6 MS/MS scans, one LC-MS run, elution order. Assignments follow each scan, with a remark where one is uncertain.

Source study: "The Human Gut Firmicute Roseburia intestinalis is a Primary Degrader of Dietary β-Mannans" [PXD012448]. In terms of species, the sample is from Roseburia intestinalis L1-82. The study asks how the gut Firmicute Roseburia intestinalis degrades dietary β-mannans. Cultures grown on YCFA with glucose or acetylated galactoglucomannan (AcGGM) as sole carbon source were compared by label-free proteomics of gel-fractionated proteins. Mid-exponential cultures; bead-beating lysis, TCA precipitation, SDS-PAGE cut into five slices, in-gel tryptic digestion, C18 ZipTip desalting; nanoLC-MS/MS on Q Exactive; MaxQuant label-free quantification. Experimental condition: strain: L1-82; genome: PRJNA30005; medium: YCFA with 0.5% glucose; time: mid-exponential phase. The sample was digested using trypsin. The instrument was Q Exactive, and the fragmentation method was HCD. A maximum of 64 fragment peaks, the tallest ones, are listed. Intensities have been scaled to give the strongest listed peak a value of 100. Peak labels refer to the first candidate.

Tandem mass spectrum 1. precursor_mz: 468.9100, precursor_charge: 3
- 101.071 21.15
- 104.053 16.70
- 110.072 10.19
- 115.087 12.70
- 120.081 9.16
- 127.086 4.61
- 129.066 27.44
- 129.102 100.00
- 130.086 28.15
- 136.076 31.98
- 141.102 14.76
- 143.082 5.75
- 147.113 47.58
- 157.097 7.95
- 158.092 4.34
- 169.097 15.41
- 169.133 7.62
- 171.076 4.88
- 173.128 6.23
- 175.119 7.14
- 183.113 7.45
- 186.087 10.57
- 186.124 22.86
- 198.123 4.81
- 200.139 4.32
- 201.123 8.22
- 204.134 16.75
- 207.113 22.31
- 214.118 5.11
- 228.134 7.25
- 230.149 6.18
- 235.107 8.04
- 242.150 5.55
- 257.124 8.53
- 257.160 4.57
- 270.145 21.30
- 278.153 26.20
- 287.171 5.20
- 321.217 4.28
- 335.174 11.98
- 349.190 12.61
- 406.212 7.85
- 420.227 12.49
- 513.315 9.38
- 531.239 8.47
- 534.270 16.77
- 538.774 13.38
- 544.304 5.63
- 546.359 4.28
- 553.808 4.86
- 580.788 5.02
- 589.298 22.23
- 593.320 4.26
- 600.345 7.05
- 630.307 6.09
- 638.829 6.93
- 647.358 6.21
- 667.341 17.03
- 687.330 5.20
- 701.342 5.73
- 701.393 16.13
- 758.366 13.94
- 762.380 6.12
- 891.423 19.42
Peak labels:
147.113	y1 +K
278.153	y2 +M
349.190	y3 +A
420.227	y4 +A
534.270	y5 +N
647.358	y6 +I
762.380	y7 +D
891.423	y8 +E
538.774	y9^2 +K(+57.02)
589.298	y10^2 +T
638.829	y11^2 +V
667.341	y12^2 +G
129.066	b2 +AG
228.134	b3 +V
758.366	b7
129.102	y1-18
130.086	y1-17
580.788	y10-17^2
101.071	a2
200.139	a3
115.087	int. AA-28
143.082	int. AA
157.097	int. GV
158.092	int. NA-28
173.128	int. VT-28
183.113	int. VT-18
186.087	int. NA
201.123	int. VT
257.124	int. NAA
287.171	int. TK(+57.02)
531.239	int. TK(+57.02)ED
104.053	imm. M
Potential peptides:
* AGVTK(+57.02)EDINAAMK: 0.75

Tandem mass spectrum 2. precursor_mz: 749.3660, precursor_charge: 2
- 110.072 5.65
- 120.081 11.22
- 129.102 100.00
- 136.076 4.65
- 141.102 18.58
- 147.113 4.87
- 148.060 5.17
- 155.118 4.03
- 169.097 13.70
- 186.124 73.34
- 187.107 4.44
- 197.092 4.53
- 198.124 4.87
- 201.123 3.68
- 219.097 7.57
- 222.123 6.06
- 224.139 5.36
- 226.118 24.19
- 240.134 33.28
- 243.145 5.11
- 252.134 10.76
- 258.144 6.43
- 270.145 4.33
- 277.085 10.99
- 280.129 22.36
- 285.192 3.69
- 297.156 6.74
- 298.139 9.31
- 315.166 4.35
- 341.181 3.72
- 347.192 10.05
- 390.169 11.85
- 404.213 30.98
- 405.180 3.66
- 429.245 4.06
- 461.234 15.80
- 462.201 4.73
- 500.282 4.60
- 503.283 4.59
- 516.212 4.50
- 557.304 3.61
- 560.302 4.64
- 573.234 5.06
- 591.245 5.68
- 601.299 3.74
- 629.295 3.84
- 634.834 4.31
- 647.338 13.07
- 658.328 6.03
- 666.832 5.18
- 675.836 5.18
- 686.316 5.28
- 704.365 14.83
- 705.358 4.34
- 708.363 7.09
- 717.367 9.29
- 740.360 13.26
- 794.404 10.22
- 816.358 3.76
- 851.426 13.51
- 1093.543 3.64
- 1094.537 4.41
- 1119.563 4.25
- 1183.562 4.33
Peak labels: nothing assigned
Potential peptides: unidentified

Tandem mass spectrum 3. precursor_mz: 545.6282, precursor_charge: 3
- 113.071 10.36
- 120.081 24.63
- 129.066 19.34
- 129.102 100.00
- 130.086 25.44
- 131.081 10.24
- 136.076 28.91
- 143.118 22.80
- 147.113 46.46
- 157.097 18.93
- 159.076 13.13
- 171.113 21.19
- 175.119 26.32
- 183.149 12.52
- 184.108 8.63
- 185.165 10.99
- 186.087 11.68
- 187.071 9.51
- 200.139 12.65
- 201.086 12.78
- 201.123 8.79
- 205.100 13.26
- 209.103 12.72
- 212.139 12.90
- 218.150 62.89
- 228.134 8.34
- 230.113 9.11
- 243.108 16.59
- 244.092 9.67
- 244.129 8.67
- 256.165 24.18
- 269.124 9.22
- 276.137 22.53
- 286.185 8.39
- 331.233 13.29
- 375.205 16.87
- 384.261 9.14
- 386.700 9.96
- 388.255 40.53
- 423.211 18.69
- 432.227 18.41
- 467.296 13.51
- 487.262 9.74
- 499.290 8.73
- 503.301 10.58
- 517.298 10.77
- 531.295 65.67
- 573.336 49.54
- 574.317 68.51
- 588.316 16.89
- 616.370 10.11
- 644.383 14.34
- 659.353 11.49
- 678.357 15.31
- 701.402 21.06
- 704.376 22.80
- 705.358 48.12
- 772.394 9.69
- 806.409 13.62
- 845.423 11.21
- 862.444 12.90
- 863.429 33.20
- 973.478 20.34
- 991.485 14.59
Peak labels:
147.113	y1 +K
218.150	y2 +A
331.233	y3 +I
388.255	y4 +G
517.298	y5 +Q(+0.98)
574.317	y6 +G
705.358	y7 +M
806.409	y8 +T
863.429	y9 +G
991.485	y11 +GA
276.137	b2 +M(+15.99)K
375.205	b3 +V
432.227	b4 +G
531.295	b5 +V
644.383	b6 +I
701.402	b7 +G
129.102	y1-18
130.086	y1-17
200.139	y2-18
201.123	y2-17
845.423	y9-18
423.211	y9-18^2
973.478	y11-18
212.139	b2-64
467.296	b5-64
503.301	a5
129.066	int. GA
131.081	int. GT-28
143.118	int. IG-28
157.097	int. VG
159.076	int. GT
171.113	int. IG
186.087	int. GAG
187.071	int. GQ(+0.98)
230.113	int. AGT
244.092	int. GQ(+0.98)G
256.165	int. VGV
384.261	int. KVGV
Potential peptides:
* M(+15.99)KVGVIGAGTMGQ(+0.98)GIAK: 0.98
Theoretical neutral mass: 1633.8531 Da

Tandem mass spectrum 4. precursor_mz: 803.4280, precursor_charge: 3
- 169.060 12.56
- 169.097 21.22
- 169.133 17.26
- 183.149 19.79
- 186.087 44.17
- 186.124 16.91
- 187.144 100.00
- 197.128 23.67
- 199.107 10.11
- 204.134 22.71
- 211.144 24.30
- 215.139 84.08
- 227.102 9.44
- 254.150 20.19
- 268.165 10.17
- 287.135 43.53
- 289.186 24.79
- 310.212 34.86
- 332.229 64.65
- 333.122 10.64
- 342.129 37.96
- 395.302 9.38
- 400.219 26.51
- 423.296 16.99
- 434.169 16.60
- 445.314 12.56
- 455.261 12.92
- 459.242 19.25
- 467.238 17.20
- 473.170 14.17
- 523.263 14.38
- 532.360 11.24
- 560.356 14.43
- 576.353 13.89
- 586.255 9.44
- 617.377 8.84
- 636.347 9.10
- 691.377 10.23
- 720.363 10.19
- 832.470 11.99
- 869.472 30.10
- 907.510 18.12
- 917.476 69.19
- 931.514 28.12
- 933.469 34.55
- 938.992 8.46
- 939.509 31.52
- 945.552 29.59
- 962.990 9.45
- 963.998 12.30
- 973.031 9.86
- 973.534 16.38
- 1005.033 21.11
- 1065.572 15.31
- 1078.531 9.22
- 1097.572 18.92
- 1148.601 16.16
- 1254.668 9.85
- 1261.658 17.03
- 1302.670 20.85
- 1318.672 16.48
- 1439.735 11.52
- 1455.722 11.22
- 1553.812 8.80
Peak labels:
204.134	y1 +K(+57.02)
332.229	y2 +K
445.314	y3 +I
576.353	y4 +M
691.377	y5 +D
917.476	y7 +PE
459.242	y7^2
1302.670	y12
1439.735	y13 +H
720.363	y13^2
931.514	y17^2
1005.033	y18^2 +M(+15.99)
1097.572	y20^2 +GQ
215.139	b2 +LT
400.219	b4 +GQ
186.124	y1-18
973.031	y18-64^2
1065.572	y20-64^2
197.128	b2-18
254.150	b3-18
187.144	a2
183.149	int. PL-28
186.087	int. GQ
199.107	int. PE-28
211.144	int. PL
227.102	int. PE
268.165	int. GIP
287.135	int. TGQ
310.212	int. PLV
333.122	int. GQM(+15.99)
342.129	int. PED
423.296	int. PLVL
434.169	int. TGQM(+15.99)
473.170	int. PEDM
560.356	int. PLVLH
586.255	int. PEDMI
617.377	int. PLVLHG
973.534	y18-64^2 isotope
Potential peptides:
* LTGQM(+15.99)PLVLHGGTGIPEDMIKK(+57.02): 0.40

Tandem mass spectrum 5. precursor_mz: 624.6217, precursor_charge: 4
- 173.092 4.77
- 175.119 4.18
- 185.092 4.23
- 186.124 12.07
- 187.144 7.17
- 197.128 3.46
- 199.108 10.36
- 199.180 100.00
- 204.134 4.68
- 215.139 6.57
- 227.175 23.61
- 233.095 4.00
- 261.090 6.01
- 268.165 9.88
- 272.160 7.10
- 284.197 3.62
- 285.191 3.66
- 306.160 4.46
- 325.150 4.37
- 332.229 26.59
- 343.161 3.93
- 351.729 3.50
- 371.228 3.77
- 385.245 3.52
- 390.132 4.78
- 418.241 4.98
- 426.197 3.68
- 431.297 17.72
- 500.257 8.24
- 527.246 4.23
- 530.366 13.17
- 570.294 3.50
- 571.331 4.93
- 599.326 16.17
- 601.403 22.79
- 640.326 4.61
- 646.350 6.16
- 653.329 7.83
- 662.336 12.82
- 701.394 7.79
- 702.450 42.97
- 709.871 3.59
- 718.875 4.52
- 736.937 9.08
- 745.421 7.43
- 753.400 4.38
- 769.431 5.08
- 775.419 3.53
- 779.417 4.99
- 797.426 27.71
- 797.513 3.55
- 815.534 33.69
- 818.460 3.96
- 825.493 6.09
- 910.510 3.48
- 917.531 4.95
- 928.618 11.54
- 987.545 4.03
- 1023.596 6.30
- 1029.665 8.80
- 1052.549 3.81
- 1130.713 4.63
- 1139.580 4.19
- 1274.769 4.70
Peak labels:
332.229	y2 +K(+57.02)K
431.297	y3 +V
530.366	y4 +V
601.403	y5 +A
702.450	y6 +T
351.729	y6^2
815.534	y7 +L
928.618	y8 +I
1029.665	y9 +T
1130.713	y10 +T
1274.769	y12 +GS
736.937	y14^2 +PT
227.175	b2 +LI
284.197	b3 +G
371.228	b4 +S
825.493	b8
1023.596	b10 +PT
775.419	b16-18^2
199.180	a2
173.092	int. TA
187.144	int. TI-28
197.128	int. VP
199.108	int. PT
215.139	int. TI
272.160	int. TAV
285.191	int. VK(+57.02)
343.161	int. PTGS
385.245	int. LTAV
Potential peptides:
* LIGSAQRVPTPTGSTTILTAVVK(+57.02)K: 0.40
* LIGSAQRVPTPTGSTTILTAVVKK(+57.02): 0.35
The fragments leave the site open.

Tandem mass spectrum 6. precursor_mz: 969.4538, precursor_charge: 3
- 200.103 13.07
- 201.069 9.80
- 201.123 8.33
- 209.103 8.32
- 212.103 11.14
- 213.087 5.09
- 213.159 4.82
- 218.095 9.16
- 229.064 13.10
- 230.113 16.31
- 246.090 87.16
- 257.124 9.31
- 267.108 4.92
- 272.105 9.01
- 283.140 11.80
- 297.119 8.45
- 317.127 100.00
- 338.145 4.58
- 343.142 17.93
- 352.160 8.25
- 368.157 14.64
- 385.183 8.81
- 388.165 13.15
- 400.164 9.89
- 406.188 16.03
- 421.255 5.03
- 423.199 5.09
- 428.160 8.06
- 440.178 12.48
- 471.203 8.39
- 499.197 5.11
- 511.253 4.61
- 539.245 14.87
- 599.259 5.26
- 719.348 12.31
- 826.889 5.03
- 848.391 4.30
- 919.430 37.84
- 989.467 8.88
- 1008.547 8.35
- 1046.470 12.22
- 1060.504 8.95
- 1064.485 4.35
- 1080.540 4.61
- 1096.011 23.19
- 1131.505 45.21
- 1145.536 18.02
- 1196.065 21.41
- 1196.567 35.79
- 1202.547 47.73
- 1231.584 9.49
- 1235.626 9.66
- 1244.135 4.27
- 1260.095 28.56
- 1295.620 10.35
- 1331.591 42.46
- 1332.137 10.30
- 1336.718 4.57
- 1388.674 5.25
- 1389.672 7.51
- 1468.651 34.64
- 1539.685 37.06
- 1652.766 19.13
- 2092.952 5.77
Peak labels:
406.188	y3 +AC(+57.02)R
719.348	y6 +ALE
848.391	y7 +E
919.430	y8 +A
1131.505	y10 +PD
1202.547	y11 +A
1331.591	y12 +E
1468.651	y13 +H
1539.685	y14 +A
1652.766	y15 +I
826.889	y15^2
1046.470	y20^2
1096.011	y21^2 +V
1145.536	y22^2 +V
1196.065	y23^2 +T
1231.584	y24^2 +A
1260.095	y25^2 +G
1295.620	y26^2 +A
246.090	b2 +MN
317.127	b3 +A
388.165	b4 +A
229.064	b2-17
428.160	b5-17
499.197	b6-17
599.259	b7-18
218.095	a2
200.103	int. AAG
201.123	int. TV
209.103	int. AH
212.103	int. GAT-18
213.087	int. PD
213.159	int. VI
230.113	int. GAT
257.124	int. NAA
267.108	int. HE
338.145	int. AHE
421.255	int. VIAH
1196.567	y23^2 isotope
Potential peptides:
* MNAAGATVVN(-17.03)GEGVIAHEAPDAEALEAC(+57.02)R: 0.60